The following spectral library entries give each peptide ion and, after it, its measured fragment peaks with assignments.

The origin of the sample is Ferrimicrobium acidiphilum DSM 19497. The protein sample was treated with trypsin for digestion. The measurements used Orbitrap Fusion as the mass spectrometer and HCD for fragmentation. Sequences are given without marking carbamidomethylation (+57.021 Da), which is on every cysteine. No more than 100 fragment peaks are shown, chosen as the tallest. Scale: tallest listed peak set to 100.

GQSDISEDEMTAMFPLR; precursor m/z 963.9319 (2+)
<pre>
	166.676 | 1
	169.061 | 5 = b2-NH3
	175.119 | 4 = y1
	186.087 | 14 = b2
	216.282 | 2
	254.151 | 2
	273.119 | 5 = b3
	299.176 | 2
	353.112 | 2
	370.138 | 3 = b4-H2O
	371.124 | 2 = b4-NH3
	385.256 | 36 = y3
	385.313 | 2
	386.206 | 2
	388.147 | 14 = b4
	389.872 | 2
	456.213 | 4
	457.920 | 2
	473.235 | 14 = a5
	483.219 | 5 = b5-H2O
	484.210 | 4 = b5-NH3
	501.232 | 14 = b5
	502.242 | 2
	532.325 | 29 = y4
	588.263 | 3 = b6
	663.366 | 17 = y5
	682.271 | 2
	717.315 | 4 = b7
	734.405 | 19 = y6
	832.342 | 2 = b8
	835.452 | 25 = y7
	837.445 | 3
	859.395 | 2
	902.518 | 3
	944.363 | 2
	954.932 | 4 = precursor-H2O²⁺
	955.431 | 6 = precursor-NH3²⁺
	961.380 | 3 = b9
	966.494 | 17 = y8
	1092.408 | 2 = b10
	1095.535 | 13 = y9
	1134.503 | 2
	1191.057 | 3
	1193.478 | 2 = b11
	1210.559 | 32 = y10
	1246.465 | 2
	1264.519 | 3
	1288.637 | 3
	1289.603 | 3
	1339.603 | 23 = y11
	1395.530 | 3 = b13
	1408.624 | 5 = y12-H2O
	1409.608 | 3 = y12-NH3
	1426.638 | 100 = y12
	1539.719 | 12 = y13
	1542.589 | 2
	1543.617 | 4
	1654.749 | 8 = y14
	1656.729 | 2
	1741.784 | 12 = y15
</pre>
P(correct): 99%

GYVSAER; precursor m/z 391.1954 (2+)
<pre>
	86.096 | 2
	89.784 | 1
	93.697 | 1
	112.087 | 1 = imm(R-NH3)
	129.103 | 2
	131.082 | 2 = int SA-CO
	136.076 | 58 = imm(Y)
	147.112 | 2
	149.023 | 35
	158.092 | 5 = y1-NH3
	159.076 | 3 = int SA
	167.034 | 5
	170.164 | 2
	173.405 | 6
	175.119 | 35 = y1
	187.107 | 4 = int VS
	193.097 | 100 = a2
	201.088 | 3 = int AE
	221.093 | 26 = b2
	226.117 | 2
	235.144 | 4
	240.135 | 3
	269.125 | 6
	271.108 | 4
	281.147 | 3
	287.136 | 9 = y2-NH3
	295.272 | 2
	304.162 | 3 = y2
	327.201 | 3
	331.209 | 2
	358.173 | 3 = y3-NH3
	375.200 | 13 = y3
	444.219 | 2 = y4-H2O
	445.205 | 6 = y4-NH3
	462.231 | 98 = y4
	543.286 | 6 = y5-H2O
	544.273 | 4 = y5-NH3
	561.299 | 83 = y5
</pre>
P(correct): 99%